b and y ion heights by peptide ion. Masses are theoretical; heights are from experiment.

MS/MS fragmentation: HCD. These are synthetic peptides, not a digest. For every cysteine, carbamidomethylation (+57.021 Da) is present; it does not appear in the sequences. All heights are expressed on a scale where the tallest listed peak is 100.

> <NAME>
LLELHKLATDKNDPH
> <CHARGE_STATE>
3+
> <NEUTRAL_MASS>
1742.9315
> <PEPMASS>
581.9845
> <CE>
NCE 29
156.077 [49%] (y(1))
227.175 [20%] (b(2))
253.130 [100%] (y(2))
356.218 [10%] (b(3))
482.199 [2%] (y(4))
569.796 [3%] (y(10)^2)
606.361 [3%] (b(5))
631.877 [3%] (b(11)^2)
638.326 [13%] (y(11)^2)
688.898 [3%] (b(12)^2)
694.868 [11%] (y(12)^2)
725.321 [3%] (y(6))
734.456 [3%] (b(6))
746.412 [90%] (b(13)^2)
759.389 [26%] (y(13)^2)
794.938 [2%] (b(14)^2)
815.931 [9%] (y(14)^2)
826.369 [5%] (y(7))
847.540 [2%] (b(7))
897.406 [3%] (y(8))
918.577 [2%] (b(8))
1010.490 [4%] (y(9))
1134.652 [3%] (b(10))
END

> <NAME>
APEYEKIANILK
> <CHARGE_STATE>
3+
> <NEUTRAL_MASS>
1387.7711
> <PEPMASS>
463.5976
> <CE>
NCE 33
147.113 [57%] (y(1))
169.097 [19%] (b(2))
260.197 [44%] (y(2))
298.140 [7%] (b(3))
336.226 [4%] (y(6)^2)
359.674 [1%] (b(6)^2)
373.281 [10%] (y(3))
400.274 [11%] (y(7)^2)
416.216 [5%] (b(7)^2)
451.735 [1%] (b(8)^2)
461.203 [4%] (b(4))
464.795 [4%] (y(8)^2)
487.324 [25%] (y(4))
508.756 [1%] (b(9)^2)
546.327 [37%] (y(9)^2)
558.361 [100%] (y(5))
590.246 [4%] (b(5))
610.848 [41%] (y(10)^2)
659.374 [34%] (y(11)^2)
671.445 [56%] (y(6))
718.341 [4%] (b(6))
799.540 [32%] (y(7))
831.425 [10%] (b(7))
928.583 [19%] (y(8))
1016.505 [3%] (b(9))
1091.646 [13%] (y(9))
1129.589 [1%] (b(10))
1220.688 [3%] (y(10))
END

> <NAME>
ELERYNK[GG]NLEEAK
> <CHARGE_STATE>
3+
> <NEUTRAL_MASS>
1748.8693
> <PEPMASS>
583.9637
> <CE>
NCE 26
147.113 [34%] (y(1))
218.150 [30%] (y(2))
243.134 [14%] (b(2))
295.163 [3%] (y(5)^2)
346.174 [5%] (b(5)^2)
347.193 [25%] (y(3))
372.177 [4%] (b(3))
473.254 [21%] (y(7)^2)
476.235 [53%] (y(4))
524.265 [13%] (b(7)^2)
528.278 [3%] (b(4))
530.275 [8%] (y(8)^2)
581.286 [7%] (b(8)^2)
589.319 [58%] (y(5))
611.807 [11%] (y(9)^2)
637.828 [8%] (b(9)^2)
689.857 [20%] (y(10)^2)
691.341 [6%] (b(5))
702.349 [5%] (b(10)^2)
703.362 [74%] (y(6))
754.379 [100%] (y(11)^2)
802.389 [7%] (b(12)^2)
805.384 [20%] (b(6))
810.921 [12%] (y(12)^2)
945.500 [10%] (y(7))
END

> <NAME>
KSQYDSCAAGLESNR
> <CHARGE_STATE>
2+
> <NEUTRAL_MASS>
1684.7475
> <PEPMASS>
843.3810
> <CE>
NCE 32
175.119 [14%] (y(1))
216.134 [12%] (b(2))
289.162 [6%] (y(2))
344.193 [17%] (b(3))
376.194 [37%] (y(3))
505.237 [24%] (y(4))
507.256 [12%] (b(4))
618.321 [10%] (y(5))
622.283 [37%] (b(5))
671.788 [1%] (y(12)^2)
675.342 [59%] (y(6))
709.315 [5%] (b(6))
735.818 [4%] (y(13)^2)
746.379 [55%] (y(7))
779.334 [6%] (y(14)^2)
817.416 [45%] (y(8))
869.346 [8%] (b(7))
940.383 [10%] (b(8))
977.447 [36%] (y(9))
1011.420 [12%] (b(9))
1064.479 [100%] (y(10))
1068.442 [5%] (b(10))
1179.506 [74%] (y(11))
1181.526 [7%] (b(11))
1310.568 [7%] (b(12))
1342.569 [58%] (y(12))
1470.628 [14%] (y(13))
1511.643 [1%] (b(14))
1557.660 [40%] (y(14))
END

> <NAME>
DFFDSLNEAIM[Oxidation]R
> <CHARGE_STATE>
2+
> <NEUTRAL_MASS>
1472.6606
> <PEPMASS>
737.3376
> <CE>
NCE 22
175.119 [16%] (y(1))
263.103 [86%] (b(2))
322.154 [32%] (y(2))
410.171 [26%] (b(3))
435.238 [34%] (y(3))
475.242 [3%] (y(8)^2)
506.276 [39%] (y(4))
525.198 [27%] (b(4))
532.756 [3%] (y(9)^2)
606.290 [98%] (y(10)^2)
612.230 [22%] (b(5))
635.318 [35%] (y(5))
679.824 [5%] (y(11)^2)
725.314 [18%] (b(6))
749.361 [100%] (y(6))
839.357 [7%] (b(7))
862.445 [40%] (y(7))
949.477 [59%] (y(8))
968.400 [17%] (b(8))
1039.437 [12%] (b(9))
1064.504 [86%] (y(9))
1152.521 [7%] (b(10))
1211.573 [41%] (y(10))
1299.556 [5%] (b(11))
END

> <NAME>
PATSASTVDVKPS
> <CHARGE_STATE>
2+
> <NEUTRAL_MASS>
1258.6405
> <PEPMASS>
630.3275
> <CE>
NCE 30
106.050 [2%] (y(1))
169.097 [26%] (b(2))
203.103 [100%] (y(2))
270.145 [16%] (b(3))
331.198 [20%] (y(3))
357.177 [7%] (b(4))
428.214 [11%] (b(5))
430.266 [9%] (y(4))
515.246 [5%] (b(6))
545.293 [8%] (y(5))
546.283 [2%] (y(11)^2)
577.806 [3%] (b(12)^2)
616.294 [3%] (b(7))
644.361 [2%] (y(6))
715.362 [4%] (b(8))
745.409 [4%] (y(7))
830.389 [23%] (b(9))
832.441 [11%] (y(8))
903.478 [7%] (y(9))
929.457 [10%] (b(10))
990.510 [9%] (y(10))
1057.552 [10%] (b(11))
1091.558 [15%] (y(11))
1162.595 [6%] (y(12))
END

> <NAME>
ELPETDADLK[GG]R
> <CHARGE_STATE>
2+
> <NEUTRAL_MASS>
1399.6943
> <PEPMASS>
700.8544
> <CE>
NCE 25
175.119 [1%] (y(1))
243.134 [3%] (b(2))
530.341 [2%] (y(3))
579.791 [100%] (y(9)^2)
636.333 [2%] (y(10)^2)
645.368 [2%] (y(4))
716.405 [3%] (y(5))
831.432 [5%] (y(6))
932.480 [9%] (y(7))
1061.522 [3%] (y(8))
1158.575 [11%] (y(9))
END

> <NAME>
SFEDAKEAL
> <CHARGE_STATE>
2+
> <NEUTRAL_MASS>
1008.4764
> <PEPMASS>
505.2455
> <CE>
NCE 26
132.102 [16%] (y(1))
203.139 [5%] (y(2))
235.108 [52%] (b(2))
364.150 [8%] (b(3))
388.195 [2%] (y(7)^2)
404.180 [2%] (b(7)^2)
439.698 [3%] (b(8)^2)
460.277 [8%] (y(4))
461.729 [9%] (y(8)^2)
479.177 [4%] (b(4))
531.314 [16%] (y(5))
550.214 [2%] (b(5))
646.341 [39%] (y(6))
678.309 [1%] (b(6))
775.383 [100%] (y(7))
807.352 [8%] (b(7))
878.389 [17%] (b(8))
922.452 [2%] (y(8))
END

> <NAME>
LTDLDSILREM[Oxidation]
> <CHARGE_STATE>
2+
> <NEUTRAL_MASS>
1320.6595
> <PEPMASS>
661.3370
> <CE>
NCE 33
166.053 [10%] (y(1))
215.139 [58%] (b(2))
295.096 [6%] (y(2))
330.166 [100%] (b(3))
443.250 [7%] (b(4))
451.197 [43%] (y(3))
496.758 [1%] (y(8)^2)
558.277 [7%] (b(5))
564.281 [64%] (y(4))
645.309 [5%] (b(6))
677.365 [24%] (y(5))
758.393 [1%] (b(7))
764.397 [67%] (y(6))
879.424 [83%] (y(7))
992.508 [26%] (y(8))
1027.578 [5%] (b(9))
1107.535 [52%] (y(9))
1156.621 [2%] (b(10))
1208.583 [15%] (y(10))
END